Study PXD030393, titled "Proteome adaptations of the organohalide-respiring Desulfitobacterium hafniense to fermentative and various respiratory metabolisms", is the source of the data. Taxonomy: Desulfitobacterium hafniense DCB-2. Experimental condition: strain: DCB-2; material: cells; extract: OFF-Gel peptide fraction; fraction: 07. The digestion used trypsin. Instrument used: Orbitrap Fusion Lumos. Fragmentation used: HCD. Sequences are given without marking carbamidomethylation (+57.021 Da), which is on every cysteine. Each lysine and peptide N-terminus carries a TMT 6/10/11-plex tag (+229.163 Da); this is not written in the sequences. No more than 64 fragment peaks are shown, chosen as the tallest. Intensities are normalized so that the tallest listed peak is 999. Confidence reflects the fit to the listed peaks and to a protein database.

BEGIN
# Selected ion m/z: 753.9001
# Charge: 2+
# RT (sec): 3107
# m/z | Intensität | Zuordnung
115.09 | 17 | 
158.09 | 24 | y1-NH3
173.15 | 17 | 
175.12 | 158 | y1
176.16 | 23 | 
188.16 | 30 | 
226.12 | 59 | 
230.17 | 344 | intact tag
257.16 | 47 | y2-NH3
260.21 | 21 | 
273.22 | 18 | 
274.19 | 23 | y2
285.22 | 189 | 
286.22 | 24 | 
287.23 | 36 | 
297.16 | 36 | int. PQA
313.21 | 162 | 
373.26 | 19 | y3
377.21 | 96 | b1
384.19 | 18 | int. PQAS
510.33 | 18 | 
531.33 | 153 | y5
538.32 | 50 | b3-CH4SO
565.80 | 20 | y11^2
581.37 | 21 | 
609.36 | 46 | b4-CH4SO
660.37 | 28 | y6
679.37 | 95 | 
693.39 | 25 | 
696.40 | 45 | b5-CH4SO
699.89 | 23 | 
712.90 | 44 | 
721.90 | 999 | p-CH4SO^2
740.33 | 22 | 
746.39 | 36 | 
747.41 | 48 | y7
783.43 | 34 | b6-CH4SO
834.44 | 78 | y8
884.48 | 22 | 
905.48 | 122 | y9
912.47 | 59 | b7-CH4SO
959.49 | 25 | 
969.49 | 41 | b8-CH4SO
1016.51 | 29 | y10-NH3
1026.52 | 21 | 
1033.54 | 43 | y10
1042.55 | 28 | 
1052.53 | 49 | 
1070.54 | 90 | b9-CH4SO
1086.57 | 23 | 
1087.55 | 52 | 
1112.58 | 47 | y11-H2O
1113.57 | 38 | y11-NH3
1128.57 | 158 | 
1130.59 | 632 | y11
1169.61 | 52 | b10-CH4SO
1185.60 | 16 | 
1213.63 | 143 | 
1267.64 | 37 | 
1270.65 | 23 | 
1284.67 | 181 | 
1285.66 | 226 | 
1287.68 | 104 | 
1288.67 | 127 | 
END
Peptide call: M(ox)PQASSEGTVVR (confidence 99%)
Modifications: oxidation on M1; Molecular formula: C59[13C]4H108N17[15N]O22S; Error: +9.7 ppm; Cleavages seen: 10 of 11; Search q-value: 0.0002; Neutral mass: 1505.786 Da; Order not fixed by the main ion series: G8-T9